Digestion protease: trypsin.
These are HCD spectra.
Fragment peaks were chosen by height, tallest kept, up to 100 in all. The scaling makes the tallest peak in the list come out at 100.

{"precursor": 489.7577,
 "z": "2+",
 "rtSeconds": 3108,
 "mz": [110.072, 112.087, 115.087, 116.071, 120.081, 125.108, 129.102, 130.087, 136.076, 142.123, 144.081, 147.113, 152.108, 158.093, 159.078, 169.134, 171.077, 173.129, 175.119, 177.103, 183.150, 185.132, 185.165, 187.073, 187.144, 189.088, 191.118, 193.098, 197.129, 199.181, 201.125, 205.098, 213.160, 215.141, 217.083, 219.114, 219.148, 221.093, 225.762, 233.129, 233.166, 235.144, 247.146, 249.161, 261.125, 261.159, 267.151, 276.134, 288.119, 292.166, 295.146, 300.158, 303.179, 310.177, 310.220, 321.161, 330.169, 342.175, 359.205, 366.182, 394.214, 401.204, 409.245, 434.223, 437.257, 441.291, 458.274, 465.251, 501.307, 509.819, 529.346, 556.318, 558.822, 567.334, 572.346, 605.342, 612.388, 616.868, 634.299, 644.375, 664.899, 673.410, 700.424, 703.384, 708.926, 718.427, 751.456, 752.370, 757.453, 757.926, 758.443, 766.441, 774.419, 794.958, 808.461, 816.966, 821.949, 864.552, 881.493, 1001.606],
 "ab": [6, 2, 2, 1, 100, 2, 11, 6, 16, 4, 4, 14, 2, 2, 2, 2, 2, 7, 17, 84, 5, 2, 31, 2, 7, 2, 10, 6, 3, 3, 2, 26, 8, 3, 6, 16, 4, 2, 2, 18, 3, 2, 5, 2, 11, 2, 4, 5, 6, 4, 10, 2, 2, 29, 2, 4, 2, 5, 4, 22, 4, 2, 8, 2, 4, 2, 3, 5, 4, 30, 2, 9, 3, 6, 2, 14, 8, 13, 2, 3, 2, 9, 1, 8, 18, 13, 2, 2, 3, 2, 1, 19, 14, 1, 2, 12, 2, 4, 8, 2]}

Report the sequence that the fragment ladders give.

The precursor has m/z 489.7577 and charge 2+, which gives a neutral mass of 977.501 Da.

Beginning at water plus a proton (19.018), read the y ions from the C-terminus:
y1 147.113: +128.095 = K
y2 310.177: +163.064 = Y
y3 409.245: +99.068 = V
y4 556.318: +147.073 = F
y5 703.384: +147.066 = F
y6 774.419: +71.035 = A
MH+ minus the last y ion: 204.09 = possibly F + G (order not shown)

We read the b series from the N-terminus, starting from a proton (1.007):
b2 205.098: +204.091 = possibly F + G (order not shown)
b3 276.134: +71.036 = A

The steps fix <gap 204.091>AFFVYK, where a mass stands for residues that they leave open.

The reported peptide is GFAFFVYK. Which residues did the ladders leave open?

204.091: GF, 204.090 by calculation
Peptide mass: 977.501 Da (calculated).

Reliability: almost certain, 99%
Fragment assignments:
* 120.081 = immonium F
* 177.103 = a2
* 310.177 = y2
* 205.098 = b2
* 366.182 = internal-FAF
* 136.076 = immonium Y
* 147.113 = y1
* 774.419 = y6
* 129.102 = y1-H2O
* 556.318 = y4
* 409.245 = y3
* 703.384 = y5
* 130.087 = y1-NH3
* 276.134 = b3
* 465.251 = internal-AFFV
* 292.166 = y2-H2O
* 394.214 = internal-FFV